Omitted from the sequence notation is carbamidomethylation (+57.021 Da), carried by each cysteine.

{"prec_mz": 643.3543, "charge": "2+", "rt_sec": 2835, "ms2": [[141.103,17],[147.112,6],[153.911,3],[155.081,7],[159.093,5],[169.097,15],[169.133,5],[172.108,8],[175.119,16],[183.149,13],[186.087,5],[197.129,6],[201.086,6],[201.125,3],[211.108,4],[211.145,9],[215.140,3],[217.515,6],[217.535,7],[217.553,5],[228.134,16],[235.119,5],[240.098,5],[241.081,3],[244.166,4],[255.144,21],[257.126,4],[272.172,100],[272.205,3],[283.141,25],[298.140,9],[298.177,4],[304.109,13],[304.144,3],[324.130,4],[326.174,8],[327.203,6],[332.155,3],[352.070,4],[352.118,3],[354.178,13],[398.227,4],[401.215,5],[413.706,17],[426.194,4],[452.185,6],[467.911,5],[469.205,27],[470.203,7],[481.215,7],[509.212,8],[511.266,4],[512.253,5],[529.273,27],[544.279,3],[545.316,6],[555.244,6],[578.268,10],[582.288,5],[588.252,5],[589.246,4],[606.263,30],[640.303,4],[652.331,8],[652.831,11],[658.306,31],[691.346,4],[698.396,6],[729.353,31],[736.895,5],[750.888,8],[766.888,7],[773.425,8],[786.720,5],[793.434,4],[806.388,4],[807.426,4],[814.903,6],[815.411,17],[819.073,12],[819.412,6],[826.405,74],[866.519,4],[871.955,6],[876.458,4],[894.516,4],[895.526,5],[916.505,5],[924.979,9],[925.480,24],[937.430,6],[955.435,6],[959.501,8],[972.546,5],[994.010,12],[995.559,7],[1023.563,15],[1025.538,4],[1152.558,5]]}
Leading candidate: LNVWDIGGQRK (strong)
Chemical formula: C57H92N18O16
Theoretical neutral mass: 1284.6939 Da
Precursor mass error: +0.1 ppm
Source protein: ADP-ribosylation factor-like protein 3 (ARL3, Q2TBW6)
Organism: Bos taurus
Measured neutral mass: 1284.694 Da
Interpreted peaks:
228.134  b2+
959.501  y8+
773.425  y7+
545.316  y5+
327.203  b3+
147.112  y1+
159.093  imm W
211.108  b2-NH3+
Probably co-isolated: IPGQADHPSFRPLPVEPAEQEPR [z=4] - y1+ 175.119, b2+ 211.145, y2+ 272.172, y3+ 401.215, y4+ 529.273, b6+ 582.288, y6+ 729.353, y7+ 826.405

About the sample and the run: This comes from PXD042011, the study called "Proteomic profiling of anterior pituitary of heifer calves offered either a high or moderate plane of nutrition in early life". Organism(s): Bos taurus. The sample: material: anterior pituitary; time: 21 weeks of age. The proteins underwent trypsin digestion. Mass spectrometer: Q Exactive HF. Fragmentation method: HCD.